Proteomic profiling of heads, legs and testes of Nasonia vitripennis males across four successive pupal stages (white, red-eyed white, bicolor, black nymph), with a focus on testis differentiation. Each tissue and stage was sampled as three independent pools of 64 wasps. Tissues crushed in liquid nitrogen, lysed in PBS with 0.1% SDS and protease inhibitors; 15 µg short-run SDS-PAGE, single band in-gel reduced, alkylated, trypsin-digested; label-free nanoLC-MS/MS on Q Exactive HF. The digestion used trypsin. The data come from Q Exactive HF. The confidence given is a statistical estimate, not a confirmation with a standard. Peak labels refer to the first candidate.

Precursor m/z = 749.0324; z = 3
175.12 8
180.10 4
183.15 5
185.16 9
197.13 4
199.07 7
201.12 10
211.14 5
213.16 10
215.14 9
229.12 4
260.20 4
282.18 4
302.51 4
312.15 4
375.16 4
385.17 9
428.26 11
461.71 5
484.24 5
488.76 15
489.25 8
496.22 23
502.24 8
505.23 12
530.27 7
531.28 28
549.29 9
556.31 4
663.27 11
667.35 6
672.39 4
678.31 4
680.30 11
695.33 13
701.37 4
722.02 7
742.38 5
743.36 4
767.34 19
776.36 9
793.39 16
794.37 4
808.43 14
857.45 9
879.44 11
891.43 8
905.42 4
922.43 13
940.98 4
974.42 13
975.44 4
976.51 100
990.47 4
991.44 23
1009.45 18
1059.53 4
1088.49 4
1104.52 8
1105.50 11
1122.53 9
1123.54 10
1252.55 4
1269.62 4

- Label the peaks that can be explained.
  y5 695.33
y6 808.43
y7 879.44
y8 976.51
y8^2 488.76
y9 1123.54
b6 680.30
b7 793.39
b8 922.43
b8^2 461.71
b9 1009.45
b9^2 505.23
b10 1122.53
y5-NH3 678.31
b6-NH3 663.27
b7-NH3 776.36
b9-H2O 991.44
b9-H2O^2 496.22
b10-H2O 1104.52
b10-NH3 1105.50
b11-NH3 1252.55
parent-NH3^3 743.36
internal-SL 201.12
internal-DL 229.12
internal-PAI 282.18

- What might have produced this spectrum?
  QADHDLIESLM[Oxidation]PAIQQEYK
Posterior probability: 0.99

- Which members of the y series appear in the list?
  y5, y6, y7, y8 and y9.